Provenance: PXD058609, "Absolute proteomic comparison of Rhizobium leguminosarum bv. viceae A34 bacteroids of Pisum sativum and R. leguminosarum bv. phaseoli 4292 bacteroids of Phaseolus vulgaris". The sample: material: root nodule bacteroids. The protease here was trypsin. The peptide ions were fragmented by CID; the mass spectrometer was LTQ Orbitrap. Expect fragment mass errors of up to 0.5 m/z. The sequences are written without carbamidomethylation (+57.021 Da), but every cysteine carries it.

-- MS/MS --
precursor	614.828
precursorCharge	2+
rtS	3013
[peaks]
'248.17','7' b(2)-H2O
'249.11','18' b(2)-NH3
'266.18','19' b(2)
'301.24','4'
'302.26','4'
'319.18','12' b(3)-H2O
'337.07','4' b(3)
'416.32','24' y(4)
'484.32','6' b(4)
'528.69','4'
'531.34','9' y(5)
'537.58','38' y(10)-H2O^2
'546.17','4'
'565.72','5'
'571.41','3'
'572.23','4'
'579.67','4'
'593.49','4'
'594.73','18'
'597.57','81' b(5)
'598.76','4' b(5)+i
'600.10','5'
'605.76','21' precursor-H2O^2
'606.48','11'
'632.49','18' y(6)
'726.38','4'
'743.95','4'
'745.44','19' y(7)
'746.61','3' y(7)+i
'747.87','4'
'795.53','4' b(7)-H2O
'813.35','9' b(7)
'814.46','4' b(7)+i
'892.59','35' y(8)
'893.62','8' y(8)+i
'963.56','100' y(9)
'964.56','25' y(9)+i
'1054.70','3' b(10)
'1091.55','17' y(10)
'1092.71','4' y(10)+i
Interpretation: HQAFLTDAVAR
Match probability: 99%
Modified residues: none
Molecular formula: C54H85N17O16
Calculated monoisotopic mass: 1227.6360 Da
Explained intensity: 86%
Backbone bonds with an ion: 8 of 10
Protein: Pyridoxine 5'-phosphate synthase (pdxJ, A0A8G2MSF9)
Residues: 116-126
Species: Rhizobium leguminosarum
Measured neutral mass: 1227.641 Da
Order not fixed by the main ion series: A8-A10